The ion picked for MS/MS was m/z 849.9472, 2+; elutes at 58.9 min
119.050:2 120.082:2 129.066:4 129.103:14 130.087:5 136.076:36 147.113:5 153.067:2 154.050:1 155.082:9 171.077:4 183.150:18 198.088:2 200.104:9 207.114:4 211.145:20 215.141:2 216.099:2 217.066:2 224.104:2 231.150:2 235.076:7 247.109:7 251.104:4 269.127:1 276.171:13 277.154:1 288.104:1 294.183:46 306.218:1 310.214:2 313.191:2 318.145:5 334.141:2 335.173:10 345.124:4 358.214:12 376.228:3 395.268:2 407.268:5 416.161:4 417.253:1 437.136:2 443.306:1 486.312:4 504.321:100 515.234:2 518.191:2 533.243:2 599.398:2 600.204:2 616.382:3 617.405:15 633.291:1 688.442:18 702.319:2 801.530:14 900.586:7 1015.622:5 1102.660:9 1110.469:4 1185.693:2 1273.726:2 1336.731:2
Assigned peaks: 147.113 y1 | 294.183 y2 | 407.268 y3 | 504.321 y4 | 617.405 y5 | 688.442 y6 | 801.530 y7 | 1015.622 y9 | 1102.660 y10 | 1336.731 y12 | 129.066 b2 | 200.104 b3 | 129.103 y1-H2O | 130.087 y1-NH3 | 276.171 y2-H2O | 277.154 y2-NH3 | 486.312 y4-H2O | 1185.693 y11-CH4SO | 183.150 int LP-CO | 211.145 int LP | 217.066 int SM(ox)-H2O | 235.076 int SM(ox) | 251.104 int YS | 358.214 int PIF | 395.268 int LALP | 437.136 int SM(ox)SD | 120.082 imm F | 136.076 imm Y
Rank 1: AGAYSM(ox)SDVLALPIFK (prob. 99%)
Chemical formula: C78H123N17O23S | Theoretical neutral mass: 1697.8698 Da | Mass error: +5.9 ppm

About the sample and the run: This sample is of Homo sapiens origin. Peptide fragmentation: HCD.